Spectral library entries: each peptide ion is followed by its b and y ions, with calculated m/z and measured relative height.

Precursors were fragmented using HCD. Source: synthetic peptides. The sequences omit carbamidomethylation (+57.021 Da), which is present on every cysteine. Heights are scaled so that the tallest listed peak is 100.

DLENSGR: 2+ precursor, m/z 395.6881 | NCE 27
175.119,7 [y1]  229.118,23 [b2]  232.140,5 [y2]  319.172,10 [y3]  433.215,46 [y4]  562.258,100 [y5]

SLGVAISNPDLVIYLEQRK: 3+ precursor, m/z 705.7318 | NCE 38
147.113,33 [y1]  201.123,94 [b2]  258.145,100 [b3]  303.214,5 [y2]  357.213,9 [b4]  428.250,6 [b5]  431.272,23 [y3]  560.315,19 [y4]
673.399,29 [y5]  687.393,29 [y11²⁺]  787.930,8 [y13²⁺]  836.462,56 [y6]  949.547,71 [y7]  1048.615,43 [y8]  1161.699,21 [y9]  1276.726,13 [y10]
1373.779,54 [y11]

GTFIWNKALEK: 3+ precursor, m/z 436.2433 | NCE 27
147.113,14 [y1]  159.076,21 [b2]  276.155,6 [y2]  294.689,1 [y5²⁺]  306.145,2 [b3]  351.711,5 [y6²⁺]  389.239,8 [y3]  444.751,67 [y7²⁺]
460.277,17 [y4]  501.293,69 [y8²⁺]  574.827,100 [y9²⁺]  588.372,9 [y5]  625.351,4 [y10²⁺]  702.414,29 [y6]  888.494,62 [y7]  1001.578,2 [y8]

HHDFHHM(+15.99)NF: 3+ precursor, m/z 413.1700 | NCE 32
138.066,5 [b2²⁺]  166.086,44 [y1]  195.580,6 [b3²⁺]  275.125,68 [b2]  337.643,21 [b5²⁺]  390.152,33 [b3]  406.173,56 [b6²⁺]  479.690,19 [b7²⁺]
537.220,47 [b4]  674.279,100 [b5]  811.338,7 [b6]

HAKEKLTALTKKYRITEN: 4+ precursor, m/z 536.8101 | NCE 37
133.061,89 [y1]  209.103,100 [b2]  233.624,3 [b4²⁺]  262.103,4 [y2]  297.672,68 [b5²⁺]  337.198,19 [b3]  354.214,71 [b6²⁺]  363.151,3 [y3]
404.737,19 [b7²⁺]  440.256,25 [b8²⁺]  450.614,9 [b12³⁺]  462.251,13 [y7²⁺]  466.241,15 [b4]  496.798,36 [b9²⁺]  526.298,9 [y8²⁺]  547.322,15 [b10²⁺]
557.002,9 [b14³⁺]  576.822,14 [y9²⁺]  594.336,18 [b5]  603.347,5 [y15³⁺]  611.369,9 [b11²⁺]  628.379,7 [b16³⁺]  632.336,17 [y5]  633.364,15 [y10²⁺]
646.046,3 [y16³⁺]  668.883,27 [y11²⁺]  669.725,6 [y17³⁺]  671.393,31 [b17³⁺]  707.420,8 [b6]  719.407,52 [y12²⁺]  775.949,16 [y13²⁺]  795.400,63 [y6]
808.468,6 [b7]  839.996,3 [y14²⁺]  879.505,5 [b8]  891.541,6 [b15²⁺]  904.517,3 [y15²⁺]  923.495,46 [y7]  992.589,7 [b9]  1051.589,12 [y8]
1152.637,12 [y9]

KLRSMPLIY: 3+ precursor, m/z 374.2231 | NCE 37
182.081,100 [y1]  308.684,11 [b5²⁺]  357.210,28 [b6²⁺]  398.287,6 [b3]  413.752,5 [b7²⁺]  485.319,6 [b4]  616.360,49 [b5]  713.413,10 [b6]
826.497,21 [b7]

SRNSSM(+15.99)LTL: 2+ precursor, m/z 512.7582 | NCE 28
132.102,21 [y1]  233.150,65 [y2]  244.140,3 [b2]  266.627,1 [b5²⁺]  340.145,23 [b6²⁺]  346.234,4 [y3]  358.183,2 [b3]  396.687,19 [b7²⁺]
445.215,5 [b4]  447.211,100 [b8²⁺]  493.269,1 [y4]  532.247,11 [b5]  679.283,76 [b6]  792.367,89 [b7]  893.415,28 [b8]

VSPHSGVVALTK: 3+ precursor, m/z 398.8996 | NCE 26
147.113,8 [y1]  187.108,24 [b2]  211.113,1 [b4²⁺]  248.160,16 [y2]  266.179,3 [y5²⁺]  283.140,1 [b6²⁺]  332.674,1 [b7²⁺]  361.245,7 [y3]
432.282,20 [y4]  456.269,100 [y9²⁺]  504.795,67 [y10²⁺]  531.350,12 [y5]  548.311,44 [y11²⁺]  565.273,6 [b6]  630.419,1 [y6]  664.341,12 [b7]
687.440,10 [y7]  774.472,30 [y8]  834.447,2 [b9]  911.531,7 [y9]

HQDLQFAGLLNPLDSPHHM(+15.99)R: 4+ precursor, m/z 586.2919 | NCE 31
175.119,17 [y1]  266.125,15 [b2]  311.651,11 [b5²⁺]  322.154,6 [y2]  381.152,14 [b3]  385.185,14 [b6²⁺]  390.682,8 [y6²⁺]  420.704,13 [b7²⁺]
448.196,5 [y7²⁺]  449.214,9 [b8²⁺]  459.213,8 [y3]  494.236,28 [b4]  504.738,8 [y8²⁺]  553.264,82 [y9²⁺]  610.285,40 [y10²⁺]  622.294,89 [b5]
666.828,22 [y11²⁺]  667.846,8 [b12²⁺]  693.325,16 [y5]  751.880,40 [y13²⁺]  769.363,32 [b6]  780.357,17 [y6]  787.399,100 [y14²⁺]  840.400,8 [b7]
860.933,6 [y15²⁺]  895.384,12 [y7]  897.421,42 [b8]  1008.468,4 [y8]  1010.505,17 [b9]  1105.521,20 [y9]  1219.564,5 [y10]

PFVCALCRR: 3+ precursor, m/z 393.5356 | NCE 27
175.119,6 [y1]  245.128,6 [b2]  338.190,1 [y5²⁺]  344.197,4 [b3]  418.205,13 [y6²⁺]  467.739,55 [y7²⁺]  541.273,100 [y8²⁺]

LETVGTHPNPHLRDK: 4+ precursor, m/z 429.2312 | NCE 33
147.113,8 [y1]  243.134,26 [b2]  326.182,3 [y8³⁺]  334.696,7 [y5²⁺]  344.182,1 [b3]  371.869,9 [y9³⁺]  383.222,19 [y6²⁺]  395.200,8 [b11³⁺]
405.551,2 [y10³⁺]  418.241,8 [y3]  424.558,16 [y11³⁺]  440.243,6 [y7²⁺]  457.581,9 [y12³⁺]  488.770,53 [y8²⁺]  491.264,3 [y13³⁺]  500.271,1 [b5]
523.271,2 [b14³⁺]  531.325,20 [y4]  534.278,2 [y14³⁺]  557.299,28 [y9²⁺]  607.823,8 [y10²⁺]  636.334,100 [y11²⁺]  668.384,10 [y5]  685.868,26 [y12²⁺]
736.392,4 [y13²⁺]  765.437,44 [y6]  879.480,9 [y7]  976.532,78 [y8]  1113.591,1 [y9]

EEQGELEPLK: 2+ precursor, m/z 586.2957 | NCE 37
147.113,49 [y1]  260.197,15 [y2]  357.250,100 [y3]  486.292,9 [y4]  599.376,13 [y5]  728.419,8 [y6]  785.440,24 [y7]  913.499,8 [y8]